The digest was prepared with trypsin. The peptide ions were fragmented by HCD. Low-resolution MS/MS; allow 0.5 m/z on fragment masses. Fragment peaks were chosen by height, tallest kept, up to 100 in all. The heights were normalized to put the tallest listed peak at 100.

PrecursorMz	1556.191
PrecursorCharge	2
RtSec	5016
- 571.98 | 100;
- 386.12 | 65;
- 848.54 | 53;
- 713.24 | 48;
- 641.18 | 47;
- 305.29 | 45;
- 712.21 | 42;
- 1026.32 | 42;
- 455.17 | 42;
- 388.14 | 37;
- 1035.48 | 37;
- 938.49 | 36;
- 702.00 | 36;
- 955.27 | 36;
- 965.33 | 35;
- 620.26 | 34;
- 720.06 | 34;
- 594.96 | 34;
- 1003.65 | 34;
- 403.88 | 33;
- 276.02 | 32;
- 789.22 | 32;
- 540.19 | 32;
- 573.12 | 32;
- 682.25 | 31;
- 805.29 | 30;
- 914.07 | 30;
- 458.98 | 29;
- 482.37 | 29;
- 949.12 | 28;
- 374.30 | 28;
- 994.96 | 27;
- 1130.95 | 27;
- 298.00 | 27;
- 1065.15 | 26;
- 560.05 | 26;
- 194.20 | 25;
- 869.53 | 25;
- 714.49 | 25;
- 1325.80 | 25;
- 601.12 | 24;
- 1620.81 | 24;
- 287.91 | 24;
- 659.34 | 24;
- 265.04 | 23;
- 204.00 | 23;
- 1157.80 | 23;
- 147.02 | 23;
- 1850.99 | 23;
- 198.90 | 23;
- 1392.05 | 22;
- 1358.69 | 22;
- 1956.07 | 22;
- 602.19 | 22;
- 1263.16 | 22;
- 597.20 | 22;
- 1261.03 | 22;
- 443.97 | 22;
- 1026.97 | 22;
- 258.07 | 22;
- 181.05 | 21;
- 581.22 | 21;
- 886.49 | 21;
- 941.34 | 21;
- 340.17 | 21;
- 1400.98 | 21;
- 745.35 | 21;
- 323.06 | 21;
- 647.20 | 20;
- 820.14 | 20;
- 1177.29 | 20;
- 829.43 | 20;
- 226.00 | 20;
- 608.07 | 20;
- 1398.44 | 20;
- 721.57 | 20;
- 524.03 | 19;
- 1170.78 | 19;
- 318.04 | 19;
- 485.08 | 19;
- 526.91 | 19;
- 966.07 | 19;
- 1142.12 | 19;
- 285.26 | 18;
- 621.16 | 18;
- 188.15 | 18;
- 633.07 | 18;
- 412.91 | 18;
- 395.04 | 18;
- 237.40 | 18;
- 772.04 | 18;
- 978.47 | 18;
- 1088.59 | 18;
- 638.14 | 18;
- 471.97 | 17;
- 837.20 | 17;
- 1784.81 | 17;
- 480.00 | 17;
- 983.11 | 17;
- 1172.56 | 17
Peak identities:
| m/z | ion |
|---|---|
| 147.02 | y1 |
| 388.14 | y4 |
| 458.98 | y5 |
| 258.07 | b2 |
| 386.12 | b3 |
| 571.98 | b4 |
| 659.34 | b5 |
| 641.18 | b5-18 |
| 712.21 | b6-18 |
| 713.24 | b6-17 |
| 1026.32 | b10-18 |
| 573.12 | b4 isotope |
Call: C[+39.9949]NQWSALSGGILTC[+57.0215]TGEESTEDC[+57.0215]IAAVAK 40%
Precursor neutral mass: 3110.367 Da